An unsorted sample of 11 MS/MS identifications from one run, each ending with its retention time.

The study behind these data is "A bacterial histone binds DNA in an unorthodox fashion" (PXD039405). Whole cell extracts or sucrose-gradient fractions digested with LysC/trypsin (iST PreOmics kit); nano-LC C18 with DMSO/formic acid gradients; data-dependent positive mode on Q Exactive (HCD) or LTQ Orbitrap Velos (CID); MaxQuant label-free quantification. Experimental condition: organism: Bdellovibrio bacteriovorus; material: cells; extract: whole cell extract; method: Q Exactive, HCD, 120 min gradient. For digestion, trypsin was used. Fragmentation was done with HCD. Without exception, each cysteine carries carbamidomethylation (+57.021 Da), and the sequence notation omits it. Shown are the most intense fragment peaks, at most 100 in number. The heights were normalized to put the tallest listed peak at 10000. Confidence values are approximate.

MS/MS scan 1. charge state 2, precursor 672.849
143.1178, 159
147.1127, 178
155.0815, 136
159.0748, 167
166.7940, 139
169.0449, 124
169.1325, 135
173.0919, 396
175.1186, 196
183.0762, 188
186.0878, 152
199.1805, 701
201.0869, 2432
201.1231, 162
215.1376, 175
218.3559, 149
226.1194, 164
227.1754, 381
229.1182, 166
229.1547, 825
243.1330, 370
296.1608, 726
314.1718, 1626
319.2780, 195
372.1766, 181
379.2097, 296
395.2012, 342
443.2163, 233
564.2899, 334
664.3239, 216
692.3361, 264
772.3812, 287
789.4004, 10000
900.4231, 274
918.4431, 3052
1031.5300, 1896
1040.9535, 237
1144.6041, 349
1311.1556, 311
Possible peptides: {"EALLEPQNAGFR": "99%"}
Fragment annotation: y7 789.4004, y8 918.4431, b2 201.0869, y9 1031.5300, b3 314.1718, b3-H2O 296.1608, internal LL-CO 199.1805, a2 173.0919, internal LL 227.1754, internal LE 243.1330, y10 1144.6041, y7++ 395.2012, y5 564.2899, y3 379.2097, y7-NH3 772.3812, y8-H2O 900.4231, y1 175.1186, b2-H2O 183.0762, internal LE-CO 215.1376, internal PQ 226.1194, internal NA 186.0878
Recorded at 90.6 min

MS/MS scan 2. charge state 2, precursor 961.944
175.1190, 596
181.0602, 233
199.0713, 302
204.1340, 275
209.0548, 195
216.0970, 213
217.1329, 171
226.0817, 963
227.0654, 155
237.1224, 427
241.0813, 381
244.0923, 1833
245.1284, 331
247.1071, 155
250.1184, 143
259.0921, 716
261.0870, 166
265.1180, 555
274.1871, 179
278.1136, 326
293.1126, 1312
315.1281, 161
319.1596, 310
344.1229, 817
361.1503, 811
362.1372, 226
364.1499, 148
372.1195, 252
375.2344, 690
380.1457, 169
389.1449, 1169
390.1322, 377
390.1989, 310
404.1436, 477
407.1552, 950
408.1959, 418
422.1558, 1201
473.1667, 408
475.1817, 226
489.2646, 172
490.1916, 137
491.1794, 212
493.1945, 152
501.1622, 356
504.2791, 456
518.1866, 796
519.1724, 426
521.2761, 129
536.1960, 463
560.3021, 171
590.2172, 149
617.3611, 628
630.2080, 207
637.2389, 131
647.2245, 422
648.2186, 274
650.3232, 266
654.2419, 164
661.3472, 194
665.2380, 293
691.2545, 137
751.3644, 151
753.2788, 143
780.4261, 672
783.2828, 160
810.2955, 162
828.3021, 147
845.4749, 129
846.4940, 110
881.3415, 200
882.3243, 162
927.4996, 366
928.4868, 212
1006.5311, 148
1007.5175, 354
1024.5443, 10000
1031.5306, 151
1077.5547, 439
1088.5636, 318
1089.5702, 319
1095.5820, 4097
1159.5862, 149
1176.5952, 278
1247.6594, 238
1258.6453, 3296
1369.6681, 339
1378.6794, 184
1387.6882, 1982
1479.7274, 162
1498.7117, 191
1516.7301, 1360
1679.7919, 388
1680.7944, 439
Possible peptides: {"ENYEEYAPFYLETVR": "99%"}
Fragment annotation: y8 1024.5443, y9 1095.5820, y10 1258.6453, y11 1387.6882, b2 244.0923, y12 1516.7301, internal YE 293.1126, internal YEE 422.1558, b3-H2O 389.1449, b2-H2O 226.0817, b3 407.1552, b4-H2O 518.1866, internal EE 259.0921, y3 375.2344, y6 780.4261, y5 617.3611, y1 175.1190, internal YE-CO 265.1180, internal YEE-H2O 404.1436, b4 536.1960, y4 504.2791, y13 iso1 1680.7944, b4-NH3 519.1724, b5-H2O 647.2245, y13 1679.7919, internal EE-H2O 241.0813, b3-NH3 390.1322, y7 927.4996, y8-NH3 1007.5175, y11-H2O 1369.6681, internal PF 245.1284, internal NY 278.1136, b5 665.2380, b5-NH3 648.2186, a2 216.0970, y12-H2O 1498.7117, y2 274.1871, internal PF-CO 217.1329, b6-H2O 810.2955, b2-NH3 227.0654, internal EEYA 493.1945, internal PFYLET 751.3644, internal EYA 364.1499, y8-H2O 1006.5311, b6 828.3021, internal NY-CO 250.1184, internal PFYL 521.2761
Recorded at 126.3 min

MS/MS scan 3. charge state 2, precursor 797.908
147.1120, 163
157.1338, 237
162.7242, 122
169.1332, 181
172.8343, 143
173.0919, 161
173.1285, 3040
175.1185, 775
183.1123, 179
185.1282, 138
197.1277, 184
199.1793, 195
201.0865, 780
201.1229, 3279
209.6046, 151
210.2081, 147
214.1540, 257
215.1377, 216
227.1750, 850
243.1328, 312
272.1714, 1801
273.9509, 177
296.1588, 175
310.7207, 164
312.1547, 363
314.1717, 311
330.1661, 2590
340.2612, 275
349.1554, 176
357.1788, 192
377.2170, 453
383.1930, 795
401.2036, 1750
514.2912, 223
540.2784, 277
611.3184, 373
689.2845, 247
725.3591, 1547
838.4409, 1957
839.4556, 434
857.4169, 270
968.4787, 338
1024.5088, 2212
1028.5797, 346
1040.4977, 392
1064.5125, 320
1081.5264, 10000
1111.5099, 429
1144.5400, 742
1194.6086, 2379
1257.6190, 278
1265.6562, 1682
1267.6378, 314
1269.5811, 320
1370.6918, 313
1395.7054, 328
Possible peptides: {"SLEALGGELNAYTTR": "99%"}
Fragment annotation: y10 1081.5264, b2 201.1229, a2 173.1285, b3 330.1661, y11 1194.6086, y9 1024.5088, y7 838.4409, b4 401.2036, y12 1265.6562, y6 725.3591, b4-H2O 383.1930, internal EA 201.0865, y1 175.1185, y3 377.2170, y5 611.3184, b3-H2O 312.1547, y10-NH3 1064.5125, internal LE 243.1328, internal LEA 314.1717, y4 540.2784, internal AL-CO 157.1338, b5 514.2912, internal LE-CO 215.1377, internal ELN 357.1788, b2-H2O 183.1123, internal LEA-H2O 296.1588, internal EA-CO 173.0919, internal AL 185.1282
Recorded at 111.7 min

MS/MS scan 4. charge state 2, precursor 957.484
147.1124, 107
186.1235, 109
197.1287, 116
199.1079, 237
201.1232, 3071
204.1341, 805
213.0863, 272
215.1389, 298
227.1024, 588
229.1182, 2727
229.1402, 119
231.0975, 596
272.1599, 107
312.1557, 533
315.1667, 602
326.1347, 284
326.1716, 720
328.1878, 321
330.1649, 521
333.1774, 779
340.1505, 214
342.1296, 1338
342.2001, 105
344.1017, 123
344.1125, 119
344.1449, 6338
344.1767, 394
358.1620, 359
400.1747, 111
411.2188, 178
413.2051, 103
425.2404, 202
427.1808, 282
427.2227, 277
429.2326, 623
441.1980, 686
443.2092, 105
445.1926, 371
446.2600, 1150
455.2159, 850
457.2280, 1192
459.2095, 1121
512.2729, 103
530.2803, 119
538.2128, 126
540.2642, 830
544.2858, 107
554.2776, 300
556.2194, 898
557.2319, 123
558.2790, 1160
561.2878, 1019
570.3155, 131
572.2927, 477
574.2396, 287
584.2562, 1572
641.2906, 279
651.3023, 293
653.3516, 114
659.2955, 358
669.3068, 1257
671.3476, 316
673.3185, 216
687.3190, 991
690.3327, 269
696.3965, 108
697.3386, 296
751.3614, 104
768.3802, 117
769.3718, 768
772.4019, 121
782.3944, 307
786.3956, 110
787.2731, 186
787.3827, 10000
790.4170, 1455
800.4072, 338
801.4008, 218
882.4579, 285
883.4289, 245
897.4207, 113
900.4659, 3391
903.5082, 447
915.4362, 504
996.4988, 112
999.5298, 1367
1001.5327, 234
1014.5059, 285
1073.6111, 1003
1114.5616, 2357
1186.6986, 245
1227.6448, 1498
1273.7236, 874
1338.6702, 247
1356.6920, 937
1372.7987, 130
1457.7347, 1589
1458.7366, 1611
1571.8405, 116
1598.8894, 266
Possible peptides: {"DLDITELDVLPEDLEGK": "99%"}
Fragment annotation: y7 787.3827, b3 344.1449, y8 900.4659, a2 201.1232, b2 229.1182, y10 1114.5616, y13 iso1 1458.7366, y13 1457.7347, internal PEDLE 584.2562, y11 1227.6448, y9 999.5298, internal PED 342.1296, b6-H2O 669.3068, b4 457.2280, b5 558.2790, y4 446.2600, internal DITE 459.2095, y5 561.2878, b6 687.3190, y12 1356.6920, internal LPED 455.2159, b5-H2O 540.2642, y2 204.1341, y3 333.1774, y7-H2O 769.3718, y4-NH3 429.2326, y3-H2O 315.1667, internal TE 231.0975, internal PE 227.1024, internal DIT-H2O 312.1557, internal DIT 330.1649, b8 915.4362, internal ELD 358.1620, b7 800.4072, internal LDV 328.1878, b7-H2O 782.3944, internal IT 215.1389, y8-H2O 882.4579, b9 1014.5059, b3-H2O 326.1347, internal TE-H2O 213.0863, y6 690.3327, y12-H2O 1338.6702, internal PE-CO 199.1079, internal ELD-H2O 340.1505, internal DVLP 425.2404, a5 530.2803, internal IT-H2O 197.1287, b8-H2O 897.4207, y2-H2O 186.1235, y1 147.1124, internal LDI 342.2001
Recorded at 138.8 min

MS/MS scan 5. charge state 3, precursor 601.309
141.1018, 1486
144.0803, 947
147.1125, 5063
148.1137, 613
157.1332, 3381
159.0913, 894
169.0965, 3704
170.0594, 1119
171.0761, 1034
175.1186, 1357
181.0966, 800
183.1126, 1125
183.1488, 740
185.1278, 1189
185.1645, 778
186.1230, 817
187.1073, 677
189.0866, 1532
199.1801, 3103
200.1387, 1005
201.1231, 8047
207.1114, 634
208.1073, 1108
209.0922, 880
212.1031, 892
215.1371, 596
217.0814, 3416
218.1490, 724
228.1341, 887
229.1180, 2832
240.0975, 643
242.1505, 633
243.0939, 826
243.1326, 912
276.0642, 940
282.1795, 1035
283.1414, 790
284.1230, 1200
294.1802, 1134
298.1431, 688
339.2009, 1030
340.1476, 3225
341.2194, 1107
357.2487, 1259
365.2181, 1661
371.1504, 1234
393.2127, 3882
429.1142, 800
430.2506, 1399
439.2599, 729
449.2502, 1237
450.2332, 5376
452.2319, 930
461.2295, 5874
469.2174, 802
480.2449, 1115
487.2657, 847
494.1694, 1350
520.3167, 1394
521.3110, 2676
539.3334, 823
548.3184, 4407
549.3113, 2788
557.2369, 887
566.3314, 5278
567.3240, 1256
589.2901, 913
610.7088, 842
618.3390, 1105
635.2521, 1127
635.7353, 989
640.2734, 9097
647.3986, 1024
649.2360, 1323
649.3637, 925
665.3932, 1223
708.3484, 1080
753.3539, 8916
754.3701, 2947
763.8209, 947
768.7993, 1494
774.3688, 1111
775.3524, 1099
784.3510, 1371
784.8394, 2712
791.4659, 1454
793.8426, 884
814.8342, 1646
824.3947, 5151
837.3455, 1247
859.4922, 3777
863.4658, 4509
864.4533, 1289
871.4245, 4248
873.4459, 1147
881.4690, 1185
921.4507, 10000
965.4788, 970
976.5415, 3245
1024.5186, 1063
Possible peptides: {"QPIAGVVTDPAICDFAK": "99%"}
Fragment annotation: y8 921.4507, y5 640.2734, y6 753.3539, y2-NH3 201.1231, y8++ 461.2295, b5-NH3 450.2332, b6 566.3314, y7 824.3947, y1 147.1125, b9-H2O 863.4658, b6-H2O 548.3184, b4-NH3 393.2127, internal PA 169.0965, internal TD 217.0814, internal IA-CO 157.1332, y3 365.2181, internal TD-CO 189.0866, internal PA-CO 141.1018, internal CDFA 494.1694, b9-NH3 864.4533, b5-H2O 449.2502, b7 665.3932, internal DPA 284.1230, internal IA 185.1278, b9 881.4690, y3++ 183.1126, y4 480.2449, b2-H2O 208.1073, internal IAGV 341.2194, internal PIA 282.1795, b3 339.2009, y2-H2O 200.1387, internal CD 276.0642, internal AGV 228.1341, internal PAICD 557.2369, b2-NH3 209.0922, y2 218.1490, internal IAG 242.1505, y1 iso1 148.1137
Recorded at 118.1 min

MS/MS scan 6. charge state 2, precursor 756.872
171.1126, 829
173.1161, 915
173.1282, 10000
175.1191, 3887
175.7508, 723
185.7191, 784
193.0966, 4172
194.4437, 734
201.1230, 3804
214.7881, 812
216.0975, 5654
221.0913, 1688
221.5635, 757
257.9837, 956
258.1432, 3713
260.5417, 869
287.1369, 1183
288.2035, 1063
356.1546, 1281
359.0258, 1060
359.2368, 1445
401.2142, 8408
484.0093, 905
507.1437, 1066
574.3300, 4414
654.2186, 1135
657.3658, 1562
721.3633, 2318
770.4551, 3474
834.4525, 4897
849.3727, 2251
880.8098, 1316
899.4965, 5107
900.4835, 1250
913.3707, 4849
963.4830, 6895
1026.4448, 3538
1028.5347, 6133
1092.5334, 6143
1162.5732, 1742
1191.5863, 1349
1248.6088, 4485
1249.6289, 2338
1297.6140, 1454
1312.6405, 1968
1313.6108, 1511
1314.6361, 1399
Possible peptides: {"SLGYEELM(+15.99)SQALR": "99%"}
Fragment annotation: a2 173.1282, y8 963.4830, y9 1092.5334, y9-CH4SO 1028.5347, y8-CH4SO 899.4965, y7 834.4525, y5 574.3300, internal GY-CO 193.0966, y1 175.1191, b2 201.1230, b3 258.1432, b9 1026.4448, y7-CH4SO 770.4551, y6 721.3633, y11 1312.6405, internal GY 221.0913, y6-CH4SO 657.3658, y3 359.2368, y2 288.2035, internal LG 171.1126
Probably co-isolated: SQASLLSM(+15.99)YDPER [z=2] - b2 216.0975, b3 287.1369, y3 401.2142, y7 913.3707, y11 1297.6140
Recorded at 97.9 min

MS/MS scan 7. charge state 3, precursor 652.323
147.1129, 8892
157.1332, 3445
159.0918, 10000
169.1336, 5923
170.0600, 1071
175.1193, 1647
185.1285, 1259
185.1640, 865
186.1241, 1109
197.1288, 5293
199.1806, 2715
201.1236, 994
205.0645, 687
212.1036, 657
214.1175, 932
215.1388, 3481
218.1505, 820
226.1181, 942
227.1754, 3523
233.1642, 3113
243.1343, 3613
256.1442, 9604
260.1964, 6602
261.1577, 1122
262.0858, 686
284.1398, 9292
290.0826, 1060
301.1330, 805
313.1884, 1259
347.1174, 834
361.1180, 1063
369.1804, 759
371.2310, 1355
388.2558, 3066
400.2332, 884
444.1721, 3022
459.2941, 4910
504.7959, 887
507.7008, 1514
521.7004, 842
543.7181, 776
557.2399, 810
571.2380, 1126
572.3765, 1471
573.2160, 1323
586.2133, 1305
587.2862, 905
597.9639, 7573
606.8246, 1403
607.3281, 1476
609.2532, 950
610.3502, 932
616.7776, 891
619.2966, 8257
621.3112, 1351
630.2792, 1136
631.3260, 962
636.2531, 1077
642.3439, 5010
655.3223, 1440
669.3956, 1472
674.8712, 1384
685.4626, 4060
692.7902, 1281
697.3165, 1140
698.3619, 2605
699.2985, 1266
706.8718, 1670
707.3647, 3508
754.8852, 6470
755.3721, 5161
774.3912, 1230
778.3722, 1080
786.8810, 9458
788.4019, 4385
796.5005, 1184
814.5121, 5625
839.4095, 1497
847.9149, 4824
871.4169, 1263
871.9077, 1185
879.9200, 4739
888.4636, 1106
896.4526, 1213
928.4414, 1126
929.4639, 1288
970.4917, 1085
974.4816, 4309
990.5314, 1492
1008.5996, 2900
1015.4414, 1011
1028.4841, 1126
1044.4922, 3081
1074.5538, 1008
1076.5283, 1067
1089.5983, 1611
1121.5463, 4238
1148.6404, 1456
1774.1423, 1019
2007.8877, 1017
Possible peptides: {"VPWCEAGM(+15.99)GHELLAQLK": "99%"}
Fragment annotation: W immonium 159.0918, y14++ 786.8810, y1 147.1129, y16+++ 619.2966, y2 260.1964, y14-CH4SO++ 754.8852, a2 169.1336, y7 814.5121, b2 197.1288, y12++ 642.3439, y4 459.2941, y15-CH4SO++ 847.9149, y15++ 879.9200, y6 685.4626, y3 388.2558, internal PWC 444.1721, y13++ 706.8718, y11++ iso1 607.3281, y5 572.3765, y11-CH4SO 1148.6404, y11++ 606.8246, y3-NH3 371.2310, internal PWCE 573.2160, internal LAQ 313.1884, y16-CH4SO++ 896.4526, y7-H2O 796.5005, b10++ 571.2380, y16++ 928.4414, y14-NH3++ 778.3722, internal CEA 361.1180, y9++ 504.7959, internal GM(+15.99)G 262.0858
Recorded at 102.1 min

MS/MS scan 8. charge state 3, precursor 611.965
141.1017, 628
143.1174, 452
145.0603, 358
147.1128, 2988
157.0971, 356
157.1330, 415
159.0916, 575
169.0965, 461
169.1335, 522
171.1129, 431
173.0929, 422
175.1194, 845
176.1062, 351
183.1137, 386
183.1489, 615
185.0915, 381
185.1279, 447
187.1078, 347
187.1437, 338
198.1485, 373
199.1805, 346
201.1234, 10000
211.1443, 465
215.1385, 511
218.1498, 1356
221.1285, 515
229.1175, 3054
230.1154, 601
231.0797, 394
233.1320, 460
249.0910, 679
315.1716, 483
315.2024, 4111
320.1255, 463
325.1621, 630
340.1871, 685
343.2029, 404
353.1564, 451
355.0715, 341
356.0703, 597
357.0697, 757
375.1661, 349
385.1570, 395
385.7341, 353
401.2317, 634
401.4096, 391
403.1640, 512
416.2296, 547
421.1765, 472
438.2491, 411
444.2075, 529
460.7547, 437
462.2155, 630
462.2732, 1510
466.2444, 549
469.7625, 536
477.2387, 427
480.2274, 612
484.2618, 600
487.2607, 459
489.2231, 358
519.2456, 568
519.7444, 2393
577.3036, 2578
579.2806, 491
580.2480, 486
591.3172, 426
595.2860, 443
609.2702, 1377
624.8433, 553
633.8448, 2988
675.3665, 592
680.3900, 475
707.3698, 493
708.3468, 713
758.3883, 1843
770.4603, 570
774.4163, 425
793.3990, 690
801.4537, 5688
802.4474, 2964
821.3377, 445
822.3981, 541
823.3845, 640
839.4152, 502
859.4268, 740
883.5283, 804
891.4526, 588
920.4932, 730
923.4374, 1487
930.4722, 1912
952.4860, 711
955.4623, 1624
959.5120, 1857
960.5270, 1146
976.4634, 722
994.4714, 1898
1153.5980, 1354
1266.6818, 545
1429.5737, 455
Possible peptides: {"GDFTM(+15.99)IGGTHPIEFPAK": "99%"}
Fragment annotation: y2-NH3 201.1234, y7 801.4537, y3 315.2024, y1 147.1128, y12++ 633.8448, y11++ 577.3036, y4 462.2732, y2 218.1498, y11 1153.5980, y8-H2O 920.4932, internal PIE 340.1871, internal TM(+15.99) 249.0910, y7++ 401.2317, internal PA-CO 141.1017, internal PI-CO 183.1489, y13-CH4SO++ 675.3665, y12-H2O++ 624.8433, y12 1266.6818, y8++ 469.7625, b4-H2O 403.1640, y13++ 707.3698, b4 421.1765, internal PI 211.1443, b3 320.1255, internal PA 169.0965, internal PIEF 487.2607, internal IG-CO 143.1174, internal GGTH 353.1564, y8-H2O++ 460.7547, internal IG 171.1129, y5 591.3172, internal TM(+15.99)-H2O 231.0797, a2 145.0603
Recorded at 99.6 min

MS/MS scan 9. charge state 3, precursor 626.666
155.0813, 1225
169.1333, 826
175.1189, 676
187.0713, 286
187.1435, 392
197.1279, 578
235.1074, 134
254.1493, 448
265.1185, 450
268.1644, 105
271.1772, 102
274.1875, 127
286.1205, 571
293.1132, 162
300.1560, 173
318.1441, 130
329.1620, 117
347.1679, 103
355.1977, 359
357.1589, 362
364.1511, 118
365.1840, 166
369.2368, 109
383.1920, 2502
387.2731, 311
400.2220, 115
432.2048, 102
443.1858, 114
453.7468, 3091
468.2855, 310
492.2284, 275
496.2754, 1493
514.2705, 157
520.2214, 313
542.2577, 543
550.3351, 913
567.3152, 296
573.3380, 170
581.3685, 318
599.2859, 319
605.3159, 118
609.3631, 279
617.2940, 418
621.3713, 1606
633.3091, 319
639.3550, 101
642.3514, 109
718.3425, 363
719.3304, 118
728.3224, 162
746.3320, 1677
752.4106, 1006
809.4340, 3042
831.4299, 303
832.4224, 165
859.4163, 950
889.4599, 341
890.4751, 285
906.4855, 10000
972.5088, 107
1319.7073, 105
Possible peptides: {"EYAPVGELIPGMAYLVR": "99%"}
Fragment annotation: y8 906.4855, y8++ 453.7468, y7 809.4340, internal PVGE 383.1920, b7 746.3320, y5 621.3713, internal PVGEL 496.2754, internal PG 155.0813, y6 752.4106, b8 859.4163, y4 550.3351, internal PV-CO 169.1333, y1 175.1189, internal PV 197.1279, internal PGM 286.1205, b5-H2O 542.2577, a2 265.1185, internal PVG 254.1493, b6 617.2940, a7 718.3425, internal PGMA 357.1589, y8-NH3 889.4599, b6-H2O 599.2859, internal PGMAYL 633.3091, internal PGMAY 520.2214, y3 387.2731, a8 831.4299, internal GE 187.0713, internal PVGELI 609.3631, internal GEL 300.1560, b2 293.1132, b7-H2O 728.3224, internal YA 235.1074, y2 274.1875, b3 364.1511, b9 972.5088, internal APV 268.1644
Recorded at 135.9 min

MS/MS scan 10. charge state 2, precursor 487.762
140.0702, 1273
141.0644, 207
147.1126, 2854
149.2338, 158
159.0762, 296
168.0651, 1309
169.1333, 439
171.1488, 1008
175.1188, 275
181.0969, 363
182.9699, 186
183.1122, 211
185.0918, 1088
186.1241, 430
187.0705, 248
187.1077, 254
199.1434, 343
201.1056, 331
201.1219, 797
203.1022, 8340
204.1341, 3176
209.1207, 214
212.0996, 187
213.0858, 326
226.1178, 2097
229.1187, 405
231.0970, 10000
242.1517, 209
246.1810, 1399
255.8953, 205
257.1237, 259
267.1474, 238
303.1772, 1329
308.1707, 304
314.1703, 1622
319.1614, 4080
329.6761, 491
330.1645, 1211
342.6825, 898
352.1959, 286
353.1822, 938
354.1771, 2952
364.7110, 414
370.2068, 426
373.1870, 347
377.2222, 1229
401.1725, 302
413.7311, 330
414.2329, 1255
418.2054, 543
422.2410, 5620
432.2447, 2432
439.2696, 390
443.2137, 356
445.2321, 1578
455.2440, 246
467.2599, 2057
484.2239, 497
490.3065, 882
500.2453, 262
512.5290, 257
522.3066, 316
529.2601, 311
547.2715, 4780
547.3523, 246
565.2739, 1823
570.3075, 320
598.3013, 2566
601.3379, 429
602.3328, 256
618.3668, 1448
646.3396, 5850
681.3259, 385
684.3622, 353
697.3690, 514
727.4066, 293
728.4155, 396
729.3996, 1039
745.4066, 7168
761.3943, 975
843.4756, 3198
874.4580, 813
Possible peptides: {"MPQQIMVK": "99%"}
Fragment annotation: y7++ 422.2410, y7 843.4756, internal PQQ 354.1771, y1 147.1126, b5 598.3013, internal PQQI 467.2599, y5 618.3668, y2 246.1810, y3 377.2222, y6-NH3 729.3996, y4 490.3065, internal PQQIMV 697.3690, y5-NH3 601.3379, internal QQI 370.2068, a2 201.1056, y7-NH3++ 413.7311, a5 570.3075
Probably co-isolated: TEVVDIDGK [z=2] - y2 204.1341, b2 231.0970, y3 319.1614, b3 330.1645, y4 432.2447, y5 547.2715, y6 646.3396, y7 745.4066
Recorded at 63.6 min

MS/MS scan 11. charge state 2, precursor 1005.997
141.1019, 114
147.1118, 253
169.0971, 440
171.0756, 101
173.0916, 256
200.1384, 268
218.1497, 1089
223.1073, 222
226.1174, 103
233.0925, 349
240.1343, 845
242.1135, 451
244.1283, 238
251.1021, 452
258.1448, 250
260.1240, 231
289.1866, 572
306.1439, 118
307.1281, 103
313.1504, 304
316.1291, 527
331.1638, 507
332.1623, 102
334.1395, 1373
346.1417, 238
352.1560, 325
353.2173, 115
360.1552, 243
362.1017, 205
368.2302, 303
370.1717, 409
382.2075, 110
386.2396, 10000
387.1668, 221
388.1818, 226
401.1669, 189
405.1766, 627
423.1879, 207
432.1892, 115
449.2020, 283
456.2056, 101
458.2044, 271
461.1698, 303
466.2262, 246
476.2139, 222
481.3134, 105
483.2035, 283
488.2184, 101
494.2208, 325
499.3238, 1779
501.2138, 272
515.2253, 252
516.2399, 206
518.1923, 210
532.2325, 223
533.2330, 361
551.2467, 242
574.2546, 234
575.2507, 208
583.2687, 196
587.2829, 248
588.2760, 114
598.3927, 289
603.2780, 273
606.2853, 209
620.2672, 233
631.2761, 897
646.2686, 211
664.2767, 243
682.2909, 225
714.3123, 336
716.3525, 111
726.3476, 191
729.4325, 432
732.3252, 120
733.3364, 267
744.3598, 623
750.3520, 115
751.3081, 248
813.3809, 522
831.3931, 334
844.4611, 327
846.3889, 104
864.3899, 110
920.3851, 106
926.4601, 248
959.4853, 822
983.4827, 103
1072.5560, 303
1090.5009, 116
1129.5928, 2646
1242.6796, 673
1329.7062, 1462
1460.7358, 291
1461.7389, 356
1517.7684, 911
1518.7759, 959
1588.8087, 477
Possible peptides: {"YSTAAGMSIGIDDMVIPAAK": "99%"}
Fragment annotation: y4 386.2396, y11 1129.5928, y5 499.3238, y13 1329.7062, b3-H2O 334.1395, y2 218.1497, y15 iso1 1518.7759, y15 1517.7684, internal PAA 240.1343, y9 959.4853, y12 1242.6796, b4-H2O 405.1766, y3 289.1866, internal STAA 331.1638, y16 1588.8087, b2 251.1021, internal STA-H2O 242.1135, internal PA 169.0971, y7 729.4325, b6-H2O 533.2330, y14 iso1 1461.7389, b2-H2O 233.0925, y8 844.4611, b5 494.2208, internal DDMV 461.1698, y4-H2O 368.2302, y14 1460.7358, y6 598.3927, y2-H2O 200.1384, internal TA 173.0916, y1 147.1118, internal SIG 258.1448, b8-H2O 751.3081, a5 466.2262, b7-H2O 664.2767, b6 551.2467, internal DMV 346.1417, internal TAA 244.1283, internal STA 260.1240, b7 682.2909, a2 223.1073, b5-H2O 476.2139, b4 423.1879, internal DDM 362.1017, internal GIDD 401.1669, internal IPAA 353.2173, internal PA-CO 141.1019, b9-H2O 864.3899, internal TAA-H2O 226.1174, internal MSI 332.1623
Recorded at 125.8 min